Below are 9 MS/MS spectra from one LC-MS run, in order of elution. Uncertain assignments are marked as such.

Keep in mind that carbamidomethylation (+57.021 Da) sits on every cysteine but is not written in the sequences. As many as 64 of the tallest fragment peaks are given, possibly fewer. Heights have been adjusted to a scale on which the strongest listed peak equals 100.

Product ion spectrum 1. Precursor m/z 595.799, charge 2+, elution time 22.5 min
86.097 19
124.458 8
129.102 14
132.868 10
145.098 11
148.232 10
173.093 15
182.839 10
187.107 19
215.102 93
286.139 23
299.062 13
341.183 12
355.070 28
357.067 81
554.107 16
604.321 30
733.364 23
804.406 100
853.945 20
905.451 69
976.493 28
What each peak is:
m/z 604.321: y6
m/z 733.364: y7
m/z 804.406: y8
m/z 905.451: y9
m/z 976.493: y10
m/z 215.102: b2
m/z 286.139: b3
m/z 129.102: y1-H2O
m/z 187.107: a2
m/z 145.098: int(AT-CO)
m/z 173.093: int(AT)
Candidate: VDATAEASVAEK
Posterior probability: 0.90
Competing matches: none
Theoretical neutral mass: 1189.5826 Da; From protein: Protein disulfide-isomerase (GSPATT00038399001, A0CHN0); Protein positions: 82-93; Taxon: Paramecium tetraurelia

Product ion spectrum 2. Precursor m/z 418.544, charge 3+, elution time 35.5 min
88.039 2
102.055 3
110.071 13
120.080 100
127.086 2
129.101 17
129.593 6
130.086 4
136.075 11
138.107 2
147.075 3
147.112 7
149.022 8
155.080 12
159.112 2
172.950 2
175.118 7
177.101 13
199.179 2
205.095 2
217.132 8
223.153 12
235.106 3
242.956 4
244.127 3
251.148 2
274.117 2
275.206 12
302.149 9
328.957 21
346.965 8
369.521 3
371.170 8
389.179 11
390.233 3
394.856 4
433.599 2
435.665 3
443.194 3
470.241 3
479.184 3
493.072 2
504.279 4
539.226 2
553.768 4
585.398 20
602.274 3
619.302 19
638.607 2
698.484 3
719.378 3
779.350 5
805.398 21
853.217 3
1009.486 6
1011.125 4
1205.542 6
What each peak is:
m/z 147.112: y1
m/z 275.206: y2
m/z 138.107: y2²⁺
m/z 390.233: y3
m/z 504.279: y4
m/z 619.302: y5
m/z 805.398: y7
m/z 1009.486: y9
m/z 553.768: y10²⁺
m/z 369.521: y10³⁺
m/z 302.149: b3
m/z 129.101: y1-H2O
m/z 130.086: y1-NH3
m/z 129.593: y2-NH3²⁺
m/z 244.127: y4-NH3²⁺
m/z 602.274: y5-NH3
m/z 217.132: a2
m/z 127.086: int(PG-CO)
m/z 155.080: int(PG)
m/z 177.101: int(GF-CO)
m/z 205.095: int(GF)
m/z 235.106: int(FS)
m/z 389.179: int(PGFS)
m/z 88.039: imm. D
m/z 120.080: imm. F
Candidate: FPGFSVDNDKK
Posterior probability: 0.99
Competing matches: none
Theoretical neutral mass: 1252.6088 Da

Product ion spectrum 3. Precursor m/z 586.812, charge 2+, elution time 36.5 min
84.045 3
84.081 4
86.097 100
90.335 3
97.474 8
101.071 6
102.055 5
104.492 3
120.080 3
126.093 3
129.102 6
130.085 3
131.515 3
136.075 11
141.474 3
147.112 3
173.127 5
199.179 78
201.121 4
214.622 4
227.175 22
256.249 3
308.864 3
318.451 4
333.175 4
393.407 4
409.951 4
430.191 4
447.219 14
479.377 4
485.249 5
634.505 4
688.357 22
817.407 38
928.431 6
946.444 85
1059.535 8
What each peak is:
m/z 147.112: y1
m/z 333.175: y3
m/z 447.219: y4
m/z 688.357: y6
m/z 817.407: y7
m/z 946.444: y8
m/z 1059.535: y9
m/z 227.175: b2
m/z 129.102: y1-H2O
m/z 130.085: y1-NH3
m/z 430.191: y4-NH3
m/z 928.431: y8-H2O
m/z 199.179: a2
m/z 84.045: imm. E-H2O
m/z 84.081: imm. K-NH3
m/z 86.097: imm. L/I
m/z 101.071: imm. Q
m/z 102.055: imm. E
Candidate: LLEELQNGEK
Posterior probability: 0.99
Competing matches: none
Theoretical neutral mass: 1171.6085 Da

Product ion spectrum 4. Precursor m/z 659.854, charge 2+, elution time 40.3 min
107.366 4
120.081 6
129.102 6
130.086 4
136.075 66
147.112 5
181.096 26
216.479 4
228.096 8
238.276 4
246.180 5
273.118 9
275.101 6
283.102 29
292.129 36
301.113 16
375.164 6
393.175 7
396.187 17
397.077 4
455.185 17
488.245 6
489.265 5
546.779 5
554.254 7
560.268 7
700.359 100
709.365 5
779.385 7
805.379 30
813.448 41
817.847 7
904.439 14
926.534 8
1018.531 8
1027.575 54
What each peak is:
m/z 147.112: y1
m/z 246.180: y2
m/z 489.265: y4
m/z 700.359: y6
m/z 813.448: y7
m/z 926.534: y8
m/z 1027.575: y9
m/z 292.129: b2
m/z 393.175: b3
m/z 129.102: y1-H2O
m/z 130.086: y1-NH3
m/z 275.101: b2-NH3
m/z 375.164: b3-H2O
m/z 488.245: b4-H2O
m/z 455.185: int(PNQD)
m/z 554.254: int(PNQDV)
m/z 136.075: imm. Y
Candidate: YQTILPNQDVK
Posterior probability: 0.99
Competing matches: none
Theoretical neutral mass: 1317.6929 Da

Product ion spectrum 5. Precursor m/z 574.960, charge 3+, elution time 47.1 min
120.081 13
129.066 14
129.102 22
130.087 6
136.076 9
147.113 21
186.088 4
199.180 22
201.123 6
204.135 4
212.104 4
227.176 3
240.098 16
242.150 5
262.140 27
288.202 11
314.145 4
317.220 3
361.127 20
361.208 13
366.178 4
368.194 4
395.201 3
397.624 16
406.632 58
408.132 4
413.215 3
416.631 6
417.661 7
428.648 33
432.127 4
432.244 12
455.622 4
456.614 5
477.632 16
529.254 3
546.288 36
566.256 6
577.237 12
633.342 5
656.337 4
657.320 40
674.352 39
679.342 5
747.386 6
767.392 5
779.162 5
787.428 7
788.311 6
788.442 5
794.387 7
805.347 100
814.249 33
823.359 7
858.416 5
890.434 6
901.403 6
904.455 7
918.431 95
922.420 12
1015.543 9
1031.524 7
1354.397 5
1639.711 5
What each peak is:
m/z 147.113: y1
m/z 262.140: y2
m/z 361.208: y3
m/z 432.244: y4
m/z 546.288: y5
m/z 674.352: y6
m/z 787.428: y7
m/z 1015.543: y9
m/z 633.342: y11²⁺
m/z 823.359: b7
m/z 129.102: y1-H2O
m/z 130.087: y1-NH3
m/z 656.337: y6-H2O
m/z 657.320: y6-NH3
m/z 240.098: b2-H2O
m/z 577.237: b5-H2O
m/z 805.347: b7-H2O
m/z 918.431: b8-H2O
m/z 1031.524: b9-H2O
m/z 186.088: int(NA)
m/z 199.180: int(LL-CO)
m/z 227.176: int(LL)
m/z 242.150: int(LQ)
m/z 314.145: int(QNA)
m/z 366.178: int(HLD)
m/z 413.215: int(QNAV)
Candidate: EQAEHLDLLQNAVDK
Posterior probability: 0.99
Competing matches: none
Theoretical neutral mass: 1721.8584 Da; From protein: Nucleoporin Nup54 alpha-helical domain-containing protein (GSPATT00035515001, A0C6G9); Protein positions: 276-290; Taxon: Paramecium tetraurelia

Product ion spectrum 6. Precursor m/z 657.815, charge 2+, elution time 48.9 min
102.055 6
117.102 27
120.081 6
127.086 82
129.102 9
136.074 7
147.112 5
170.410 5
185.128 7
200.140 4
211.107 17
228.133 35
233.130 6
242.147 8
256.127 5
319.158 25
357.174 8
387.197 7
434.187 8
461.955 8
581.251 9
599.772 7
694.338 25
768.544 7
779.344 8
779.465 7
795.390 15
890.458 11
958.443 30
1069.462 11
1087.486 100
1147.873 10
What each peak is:
m/z 147.112: y1
m/z 319.158: y3
m/z 434.187: y4
m/z 581.251: y5
m/z 694.338: y6
m/z 795.390: y7
m/z 958.443: y8
m/z 1087.486: y9
m/z 228.133: b2
m/z 357.174: b3
m/z 129.102: y1-H2O
m/z 1069.462: y9-H2O
m/z 599.772: y10-NH3²⁺
m/z 211.107: b2-NH3
m/z 200.140: a2
m/z 102.055: imm. E
m/z 120.081: imm. F
m/z 136.074: imm. Y
Candidate: VQEYTLFDGDK
Posterior probability: 0.99
Competing matches: none
Theoretical neutral mass: 1313.6139 Da; From protein: Fructose-bisphosphatase (GSPATT00020120001, A0DTS1); Protein positions: 211-221; Taxon: Paramecium tetraurelia

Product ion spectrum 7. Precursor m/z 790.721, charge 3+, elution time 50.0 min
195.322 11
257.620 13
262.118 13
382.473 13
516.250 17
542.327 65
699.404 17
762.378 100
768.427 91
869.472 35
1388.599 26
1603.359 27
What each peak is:
m/z 542.327: y5
m/z 768.427: y7
m/z 869.472: y8
m/z 262.118: b2
m/z 1388.599: b12
Candidate: NFKPLVNDDDDDITPEPAVQK
Posterior probability: 0.90
Competing matches: none
Theoretical neutral mass: 2369.1387 Da; From protein: FAM192A/Fyv6 N-terminal domain-containing protein (GSPATT00028415001, A0BFR3); Protein positions: 206-226; Taxon: Paramecium tetraurelia

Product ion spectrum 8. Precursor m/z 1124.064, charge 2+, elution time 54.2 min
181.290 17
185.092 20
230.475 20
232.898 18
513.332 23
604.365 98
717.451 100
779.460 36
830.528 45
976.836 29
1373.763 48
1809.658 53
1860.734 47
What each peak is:
m/z 604.365: y6
m/z 717.451: y7
m/z 830.528: y8
m/z 1373.763: y13
Candidate: NNTTTNNNTNNDVIISGSILK
Posterior probability: 0.60
Competing matches: other 0.40

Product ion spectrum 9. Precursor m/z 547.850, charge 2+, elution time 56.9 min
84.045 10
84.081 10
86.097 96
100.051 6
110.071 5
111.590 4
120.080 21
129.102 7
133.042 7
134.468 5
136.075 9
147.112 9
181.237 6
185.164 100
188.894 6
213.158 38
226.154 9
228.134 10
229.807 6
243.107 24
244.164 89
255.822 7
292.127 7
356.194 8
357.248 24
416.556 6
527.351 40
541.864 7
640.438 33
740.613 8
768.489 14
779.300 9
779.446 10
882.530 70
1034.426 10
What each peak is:
m/z 147.112: y1
m/z 244.164: y2
m/z 357.248: y3
m/z 527.351: y5
m/z 640.438: y6
m/z 768.489: y7
m/z 882.530: y8
m/z 213.158: b2
m/z 129.102: y1-H2O
m/z 226.154: y2-H2O
m/z 185.164: a2
m/z 228.134: int(LN)
m/z 243.107: int(NQ)
m/z 84.045: imm. Q-NH3
m/z 84.081: imm. K-NH3
m/z 86.097: imm. L/I
Candidate: VLNQLGLLPK
Posterior probability: 0.99
Competing matches: none
Theoretical neutral mass: 1093.6859 Da

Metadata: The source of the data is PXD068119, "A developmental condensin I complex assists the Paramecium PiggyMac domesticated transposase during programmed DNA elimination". Biological source: Paramecium tetraurelia. The protease used was trypsin. Run on timsTOF Pro 2.